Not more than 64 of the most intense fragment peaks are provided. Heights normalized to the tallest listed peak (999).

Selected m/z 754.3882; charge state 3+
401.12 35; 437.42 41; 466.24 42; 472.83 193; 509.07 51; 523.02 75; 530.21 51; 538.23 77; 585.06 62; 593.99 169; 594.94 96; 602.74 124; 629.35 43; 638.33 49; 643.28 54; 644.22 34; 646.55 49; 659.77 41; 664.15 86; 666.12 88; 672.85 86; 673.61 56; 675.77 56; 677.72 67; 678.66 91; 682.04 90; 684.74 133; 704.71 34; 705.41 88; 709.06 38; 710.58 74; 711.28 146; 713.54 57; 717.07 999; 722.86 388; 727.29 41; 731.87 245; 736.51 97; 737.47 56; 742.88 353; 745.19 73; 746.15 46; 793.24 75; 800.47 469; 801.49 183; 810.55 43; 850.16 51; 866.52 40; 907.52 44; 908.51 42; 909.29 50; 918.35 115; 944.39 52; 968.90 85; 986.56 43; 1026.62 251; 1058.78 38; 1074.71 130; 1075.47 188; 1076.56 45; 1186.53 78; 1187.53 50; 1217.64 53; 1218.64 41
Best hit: IPDTHLVMHGSSSVPQEWLK (near certain)
Modified residues: none
Theoretical neutral mass: 2260.1310 Da
Precursor mass error: +5.2 ppm
Bond coverage: 10 of 19
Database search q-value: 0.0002
Source protein: Fructose-1,6-bisphosphate aldolase (BAE27_14750, A0A1E7YIX5)
Observed mass: 2260.143 Da
Ion assignments: {"800.47": "y6", "986.56": "y8", "1217.64": "y11", "742.88": "y13^2+", "918.35": "y16^2+", "968.90": "y17^2+", "684.74": "y18^3+", "1074.71": "y19^2+", "717.07": "y19^3+", "907.52": "b8", "638.33": "b12^2+", "682.04": "b13^2+", "672.85": "b13-18^2+", "801.49": "y6 isotope", "1218.64": "y11 isotope"}

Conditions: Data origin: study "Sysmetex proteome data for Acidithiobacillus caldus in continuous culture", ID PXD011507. Origin (species): Acidithiobacillus caldus. Acetone-precipitated proteins dissolved in urea/thiourea, reduced with DTT, alkylated with iodoacetamide, digested with LysC then trypsin, desalted on STAGE tips; nano-LC with a 180 min gradient, Orbitrap MS/MS, positive mode, data-dependent acquisition. The proteins had been digested by trypsin. Instrument used: LTQ Orbitrap Elite. Fragmentation used: CID. Fragment masses are of low resolution, good to about 0.5 m/z.